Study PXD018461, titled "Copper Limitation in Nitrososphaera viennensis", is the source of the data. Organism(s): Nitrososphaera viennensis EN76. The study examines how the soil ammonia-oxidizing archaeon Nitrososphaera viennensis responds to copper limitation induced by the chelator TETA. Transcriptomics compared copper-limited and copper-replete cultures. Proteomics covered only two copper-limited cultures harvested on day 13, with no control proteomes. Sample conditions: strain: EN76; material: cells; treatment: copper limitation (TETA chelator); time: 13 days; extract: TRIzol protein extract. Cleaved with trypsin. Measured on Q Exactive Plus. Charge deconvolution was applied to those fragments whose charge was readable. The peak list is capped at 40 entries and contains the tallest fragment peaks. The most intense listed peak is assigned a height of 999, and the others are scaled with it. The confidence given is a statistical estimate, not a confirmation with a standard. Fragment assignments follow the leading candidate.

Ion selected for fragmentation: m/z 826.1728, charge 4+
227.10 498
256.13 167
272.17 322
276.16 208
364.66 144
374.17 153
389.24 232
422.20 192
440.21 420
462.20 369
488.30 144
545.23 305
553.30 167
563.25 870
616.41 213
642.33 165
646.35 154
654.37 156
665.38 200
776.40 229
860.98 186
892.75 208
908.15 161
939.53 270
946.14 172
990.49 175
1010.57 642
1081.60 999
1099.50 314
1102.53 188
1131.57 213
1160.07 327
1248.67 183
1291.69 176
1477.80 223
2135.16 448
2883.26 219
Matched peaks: 276.16 is y2+ | 374.17 is int PEF | 389.24 is y3+ | 462.20 is b5-H2O+ | 488.30 is y4+ | 563.25 is b6-H2O+ | 616.41 is y5+ | 646.35 is y11++ | 1291.69 is y11+ | 2135.16 is y19+
Interpretation: GTGTYTPEFNVNSTIMVVVKDSMVDKVIEK (0.60)
Neutral mass: 3300.662 Da